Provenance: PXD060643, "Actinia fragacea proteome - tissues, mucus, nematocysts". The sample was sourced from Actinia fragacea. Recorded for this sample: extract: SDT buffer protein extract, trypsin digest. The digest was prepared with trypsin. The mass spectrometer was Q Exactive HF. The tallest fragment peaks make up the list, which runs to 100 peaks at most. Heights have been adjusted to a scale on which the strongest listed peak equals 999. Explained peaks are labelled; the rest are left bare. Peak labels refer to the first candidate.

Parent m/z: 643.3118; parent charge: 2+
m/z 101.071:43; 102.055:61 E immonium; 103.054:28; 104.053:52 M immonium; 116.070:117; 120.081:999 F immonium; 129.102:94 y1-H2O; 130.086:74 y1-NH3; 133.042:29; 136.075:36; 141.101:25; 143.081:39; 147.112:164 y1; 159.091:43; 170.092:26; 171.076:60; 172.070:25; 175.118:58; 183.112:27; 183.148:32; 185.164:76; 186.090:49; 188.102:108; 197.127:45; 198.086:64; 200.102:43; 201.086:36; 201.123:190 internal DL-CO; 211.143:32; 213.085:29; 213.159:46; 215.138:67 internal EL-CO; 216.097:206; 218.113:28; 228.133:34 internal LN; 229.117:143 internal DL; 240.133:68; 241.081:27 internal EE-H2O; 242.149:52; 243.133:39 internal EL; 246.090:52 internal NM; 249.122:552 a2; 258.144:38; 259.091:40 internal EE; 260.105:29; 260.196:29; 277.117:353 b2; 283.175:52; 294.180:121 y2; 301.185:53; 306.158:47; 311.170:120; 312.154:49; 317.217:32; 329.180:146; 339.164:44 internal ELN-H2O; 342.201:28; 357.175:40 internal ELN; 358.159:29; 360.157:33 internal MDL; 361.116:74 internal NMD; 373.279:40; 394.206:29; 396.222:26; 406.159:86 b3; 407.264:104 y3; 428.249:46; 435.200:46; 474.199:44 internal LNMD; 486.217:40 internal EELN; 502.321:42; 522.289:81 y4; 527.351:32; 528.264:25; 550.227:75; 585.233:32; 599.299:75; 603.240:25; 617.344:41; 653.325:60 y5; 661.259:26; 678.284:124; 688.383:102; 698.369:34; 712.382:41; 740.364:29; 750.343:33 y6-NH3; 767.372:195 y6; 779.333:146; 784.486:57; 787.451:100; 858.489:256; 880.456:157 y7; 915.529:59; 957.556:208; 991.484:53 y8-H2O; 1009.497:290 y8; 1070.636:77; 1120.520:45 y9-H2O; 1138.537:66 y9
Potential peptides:
- FEELNMDLFK | 99%
Monoisotopic mass: 1284.6060 Da; Protein match: Endoplasmic reticulum chaperone BIP (LOC116298213, A0A6P8IAZ2)